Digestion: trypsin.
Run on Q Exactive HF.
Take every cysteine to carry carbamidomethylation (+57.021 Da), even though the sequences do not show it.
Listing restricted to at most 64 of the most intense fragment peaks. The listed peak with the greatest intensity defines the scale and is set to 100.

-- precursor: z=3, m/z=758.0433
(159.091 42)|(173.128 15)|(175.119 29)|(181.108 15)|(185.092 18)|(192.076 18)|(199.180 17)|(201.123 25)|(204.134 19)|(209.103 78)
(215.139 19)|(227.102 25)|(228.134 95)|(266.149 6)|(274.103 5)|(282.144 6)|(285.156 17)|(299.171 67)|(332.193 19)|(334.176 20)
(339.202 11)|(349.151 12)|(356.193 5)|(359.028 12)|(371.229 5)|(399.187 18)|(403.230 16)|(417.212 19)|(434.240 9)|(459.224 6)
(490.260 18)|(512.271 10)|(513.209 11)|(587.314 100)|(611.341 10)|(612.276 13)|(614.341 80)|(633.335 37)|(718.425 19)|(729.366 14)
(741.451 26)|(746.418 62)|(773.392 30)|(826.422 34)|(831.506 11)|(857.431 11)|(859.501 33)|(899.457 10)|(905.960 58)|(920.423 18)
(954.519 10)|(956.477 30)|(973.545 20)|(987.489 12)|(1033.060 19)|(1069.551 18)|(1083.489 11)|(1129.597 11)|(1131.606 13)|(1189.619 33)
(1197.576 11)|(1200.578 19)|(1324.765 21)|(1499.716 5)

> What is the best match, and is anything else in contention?
RYELAILNTDYM[Oxidation]WPSAGAGK, very strong

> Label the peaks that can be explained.
imm(W) at 159.09, y_2+ at 204.13, y_7-H2O++ at 285.16, y_4+ at 332.19, y_5+ at 403.23, y_6+ at 490.26, y_7+ at 587.31, b_5+ at 633.34, a_6+ at 718.43, b_6+ at 746.42, y_8+ at 773.39, a_7+ at 831.51, b_7+ at 859.50, y_9+ at 920.42, b_8+ at 973.55, y_10+ at 1083.49, b_10+ at 1189.62, b_12+ at 1499.72

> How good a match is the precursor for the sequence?
Calculated m/z 758.0404 implies an error of +3.8 ppm.

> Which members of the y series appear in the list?
y2, y4, y5, y6, y7, y8, y9 and y10.

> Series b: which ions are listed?
b5, b6, b7, b8, b10 and b12.